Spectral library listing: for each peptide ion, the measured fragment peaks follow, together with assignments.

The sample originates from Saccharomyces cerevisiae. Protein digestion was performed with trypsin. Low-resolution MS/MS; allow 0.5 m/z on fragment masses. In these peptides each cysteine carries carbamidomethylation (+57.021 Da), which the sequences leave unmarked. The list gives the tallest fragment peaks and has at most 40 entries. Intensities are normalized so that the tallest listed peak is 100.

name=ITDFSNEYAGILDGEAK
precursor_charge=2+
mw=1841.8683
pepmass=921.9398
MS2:
- 1038.6 18
- 1036.6 20 <y10>
- 914.5 19
- 913.5 57
- 913.0 20 <precursor-H2O++>
- 874.5 30 <y9 iso1>
- 873.5 63 <y9>
- 862.5 24
- 861.5 16
- 860.5 40
- 856.4 19 <y9-NH3 or y16-H2O++>
- 821.0 22
- 815.9 20
- 815.4 18
- 808.4 39
- 807.4 45 <b7>
- 802.5 54 <y8>
- 792.0 33
- 791.4 20
- 790.4 22 <b7-NH3>
- 678.3 26 <b6>
- 660.3 16 <b6-H2O>
- 656.4 20
- 655.3 26
- 637.3 18
- 636.3 17
- 633.4 45 <y6 iso1>
- 632.4 100 <y6>
- 564.3 41 <b5>
- 527.3 18
- 519.3 88 <y5>
- 477.3 42 <b4>
- 470.3 22
- 450.3 21
- 449.3 20 <a4>
- 408.3 31
- 407.3 36
- 404.3 70 <y4>
- 357.2 16
- 260.2 41
//
P(correct): 0.99

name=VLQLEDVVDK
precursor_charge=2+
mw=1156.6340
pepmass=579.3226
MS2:
- 946.5 34 <y8 iso1>
- 945.5 94 <y8>
- 945.5 14
- 928.5 18 <y8-NH3>
- 844.5 16
- 819.5 27
- 818.5 20 <y7 iso1>
- 817.5 96 <y7>
- 706.4 13
- 705.4 30 <y6 iso1>
- 704.4 100 <y6>
- 616.4 21
- 585.3 13
- 575.3 34 <y5>
- 568.3 20
- 552.3 14
- 547.4 20
- 529.8 23 <y9++>
- 521.8 13
- 513.3 30
- 474.2 13
- 473.3 97 <y8++>
- 464.8 22
- 464.3 40 <y8-H2O++>
- 460.3 29 <y4>
- 454.3 31 <b4>
- 435.3 14
- 429.3 13
- 402.7 13
- 375.2 19
- 361.2 15 <y3>
- 349.2 13
- 344.2 18 <y3-NH3>
- 342.3 23
- 341.3 27 <b3>
- 316.2 20
- 262.2 20 <y2>
- 243.2 14
- 226.2 21
- 196.2 23
//
P(correct): 0.99

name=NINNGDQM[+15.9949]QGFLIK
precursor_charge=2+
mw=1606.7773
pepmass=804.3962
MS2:
- 1153.6 12
- 1152.6 10 <y10>
- 980.6 19 <y8>
- 852.5 15 <y7>
- 796.9 25
- 796.4 50
- 795.9 83
- 795.4 19 <precursor-H2O++>
- 787.9 20
- 787.4 20
- 772.9 11
- 772.4 10
- 752.9 15
- 752.4 11
- 747.4 18 <y13++>
- 738.9 11
- 706.5 13
- 705.5 20 <y6>
- 692.9 10
- 692.4 12
- 691.9 38
- 691.4 86
- 690.9 100 <y12++>
- 682.9 21
- 682.4 22
- 633.8 16 <y11++>
- 628.3 14 <b6>
- 611.3 16 <b6-NH3>
- 578.4 12 <y5 iso1>
- 577.4 31 <y5>
- 520.4 15 <y4>
- 513.3 25 <b5>
- 457.3 13
- 456.3 23 <b4>
- 401.2 11
- 384.2 12
- 373.3 44 <y3>
- 342.2 31 <b3>
- 260.2 12 <y2>
- 200.2 10 <a2>
//
P(correct): 0.99